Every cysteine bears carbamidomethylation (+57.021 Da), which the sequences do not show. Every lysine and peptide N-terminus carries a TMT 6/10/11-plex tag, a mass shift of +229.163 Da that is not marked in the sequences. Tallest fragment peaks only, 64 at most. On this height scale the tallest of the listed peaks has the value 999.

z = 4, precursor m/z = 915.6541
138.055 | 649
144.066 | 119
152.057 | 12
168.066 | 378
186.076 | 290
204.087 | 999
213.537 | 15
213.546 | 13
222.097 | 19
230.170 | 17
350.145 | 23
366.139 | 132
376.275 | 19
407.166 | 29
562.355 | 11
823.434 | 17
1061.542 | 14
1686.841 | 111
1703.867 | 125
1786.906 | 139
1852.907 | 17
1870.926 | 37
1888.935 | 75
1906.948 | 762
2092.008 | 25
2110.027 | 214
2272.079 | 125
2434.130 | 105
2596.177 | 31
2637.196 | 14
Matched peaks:
376.28	y1
562.36	y2
823.43	y4
1061.54	y6
138.06	HexNAc fragment
144.07	HexNAc fragment
168.07	HexNAc-2H2O
186.08	HexNAc-H2O
204.09	HexNAc
366.14	HexHexNAc
1703.87	Y0
1906.95	Y1
2110.03	Y2
2272.08	Y3
2434.13	Y4
2596.18	Y5
230.17	whole tag
First choice: QGNNHTCTWK plus an N-glycan near 1956 Da; its composition is open (90%)

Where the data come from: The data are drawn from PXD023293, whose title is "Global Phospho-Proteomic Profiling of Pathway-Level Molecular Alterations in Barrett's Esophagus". Sample from Homo sapiens. Sample conditions: material: esophageal biopsy; multiplexed: Barrett's esophagus, paired adjacent normal and non-Barrett's control biopsies. Proteins were digested with trypsin. Acquired on Q Exactive HF-X. Note that fragments of known charge are reported as if singly charged.